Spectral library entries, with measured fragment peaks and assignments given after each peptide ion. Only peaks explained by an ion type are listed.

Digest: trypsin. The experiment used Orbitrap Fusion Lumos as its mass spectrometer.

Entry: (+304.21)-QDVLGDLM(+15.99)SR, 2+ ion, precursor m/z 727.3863
175.12 3 y1
245.12 2 y2-NH3
262.15 2 y2
305.21 3 tag ion
405.28 2 a1
433.27 4 b1
458.27 18 y4-CH4SO
522.27 8 y4
548.30 10 b2
619.37 3 a3
630.32 2 y6-CH4SO
647.37 8 b3
695.38 100 precursor-CH4SO²⁺
718.38 3 precursor-H2O²⁺
743.40 3 y7-CH4SO
760.45 5 b4
807.40 1 y7
817.47 1 b5
842.47 12 y8-CH4SO
904.50 2 a6
906.47 3 y8
932.50 15 b6
957.50 5 y9-CH4SO
1017.59 2 a7
1021.50 1 y9
1045.58 3 b7
Probability: 0.99